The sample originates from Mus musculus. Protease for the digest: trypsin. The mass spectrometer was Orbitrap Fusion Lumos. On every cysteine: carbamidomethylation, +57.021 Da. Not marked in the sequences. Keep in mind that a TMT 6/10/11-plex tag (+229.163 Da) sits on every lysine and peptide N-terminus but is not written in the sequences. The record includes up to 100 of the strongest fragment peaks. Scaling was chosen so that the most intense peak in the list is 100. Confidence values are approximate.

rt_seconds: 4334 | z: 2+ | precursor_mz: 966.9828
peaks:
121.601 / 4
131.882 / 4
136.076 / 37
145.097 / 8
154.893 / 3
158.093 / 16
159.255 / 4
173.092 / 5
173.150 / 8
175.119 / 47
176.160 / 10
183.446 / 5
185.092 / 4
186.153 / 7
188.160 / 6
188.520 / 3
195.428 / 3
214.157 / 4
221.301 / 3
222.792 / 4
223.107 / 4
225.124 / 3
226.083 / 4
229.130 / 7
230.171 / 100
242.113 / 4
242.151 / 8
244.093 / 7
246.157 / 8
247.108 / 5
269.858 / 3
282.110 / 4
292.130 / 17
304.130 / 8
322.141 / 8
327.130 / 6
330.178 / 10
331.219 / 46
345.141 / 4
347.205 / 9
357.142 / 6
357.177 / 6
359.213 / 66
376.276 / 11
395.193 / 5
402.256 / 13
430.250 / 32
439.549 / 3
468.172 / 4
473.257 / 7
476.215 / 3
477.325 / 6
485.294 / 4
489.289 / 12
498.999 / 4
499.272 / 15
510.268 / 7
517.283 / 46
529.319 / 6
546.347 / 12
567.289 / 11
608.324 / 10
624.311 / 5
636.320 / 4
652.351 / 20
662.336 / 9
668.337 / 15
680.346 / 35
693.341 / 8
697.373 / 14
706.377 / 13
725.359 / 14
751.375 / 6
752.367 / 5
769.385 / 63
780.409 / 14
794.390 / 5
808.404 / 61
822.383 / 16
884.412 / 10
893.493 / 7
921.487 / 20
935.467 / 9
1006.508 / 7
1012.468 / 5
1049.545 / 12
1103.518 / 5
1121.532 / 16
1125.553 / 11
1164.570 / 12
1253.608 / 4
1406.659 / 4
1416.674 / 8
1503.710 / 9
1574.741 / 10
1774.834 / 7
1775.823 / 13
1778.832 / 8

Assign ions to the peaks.
136.08: imm. Y
145.10: int TA-CO
158.09: y1-NH3
173.09: int TA
175.12: y1
214.16: int QL-CO
229.13: y2-NH3
230.17: tag ion
242.15: int QL
244.09: int QD
246.16: y2
292.13: int YQ
304.13: int ASY-H2O
322.14: int ASY
327.13: int QDT-H2O
330.18: y3-NH3
331.22: a1
345.14: int QDT
347.21: y3
357.18: int LQD
359.21: b1
402.26: a2
430.25: b2
489.29: a3
499.27: b3-H2O
510.27: y4
517.28: b3
567.29: y5
652.35: a4
662.34: b4-H2O
668.34: y6
680.35: b4
751.38: y7-H2O
769.39: y7
780.41: a5
808.40: b5
884.41: y8
893.49: a6
921.49: b6
1012.47: y9
1049.55: b7
1125.55: y10
1164.57: b8
1253.61: y11
1406.66: b11-NH3
1416.67: y12
1503.71: y13
1574.74: y14

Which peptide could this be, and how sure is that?
EASYQLQDTTGYTAR
Conf.: 99%

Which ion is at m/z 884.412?
The signal at m/z 884.412 corresponds to y8, namely the last 8 residues (DTTGYTAR), charge 1+.